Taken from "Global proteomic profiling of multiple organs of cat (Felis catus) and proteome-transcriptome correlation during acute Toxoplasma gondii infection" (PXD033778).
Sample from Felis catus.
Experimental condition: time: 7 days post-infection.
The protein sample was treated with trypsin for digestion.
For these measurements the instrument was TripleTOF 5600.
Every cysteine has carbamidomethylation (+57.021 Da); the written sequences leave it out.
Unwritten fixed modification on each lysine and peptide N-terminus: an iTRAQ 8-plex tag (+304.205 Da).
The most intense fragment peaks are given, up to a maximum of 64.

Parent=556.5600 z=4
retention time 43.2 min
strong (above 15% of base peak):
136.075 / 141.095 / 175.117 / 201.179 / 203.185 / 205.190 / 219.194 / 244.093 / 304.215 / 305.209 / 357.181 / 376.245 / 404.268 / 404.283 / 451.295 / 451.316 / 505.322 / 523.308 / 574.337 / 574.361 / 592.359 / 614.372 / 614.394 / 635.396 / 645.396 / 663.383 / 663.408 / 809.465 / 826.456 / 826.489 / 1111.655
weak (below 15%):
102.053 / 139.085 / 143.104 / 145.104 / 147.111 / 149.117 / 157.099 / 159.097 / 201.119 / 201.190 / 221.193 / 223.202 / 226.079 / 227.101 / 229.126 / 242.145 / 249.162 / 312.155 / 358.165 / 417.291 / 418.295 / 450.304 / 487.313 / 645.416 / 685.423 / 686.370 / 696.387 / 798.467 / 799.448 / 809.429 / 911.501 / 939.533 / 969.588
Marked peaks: immonium E (102.053); immonium Y (136.075); whole tag (305.209); b1 (404.283); y1 (451.316); b2-H2O (487.313); b2 (505.322); b3-H2O (574.361); b3 (592.359); y2 (614.372); a4 (635.396); b4-H2O (645.396); b4 (663.408); y3 (685.423); a5 (798.467); y4 (799.448); b5 (826.456); b6 (939.533)
What it could be: {"VTSAYLQDIENAYK": "very strong, 99%"}
Mods: only the fixed ones
Calculated mass: 2222.2044 Da
Precursor error: +2.9 ppm
Bonds covered: 10 of 13
From protein: NADH dehydrogenase [ubiquinone] 1 alpha subcomplex subunit 10, mitochondrial (NDUFA10, A0ABI7X5N5)
Protein positions: 229-242
Protein's organism: Felis catus
Precursor neutral mass: 2222.211 Da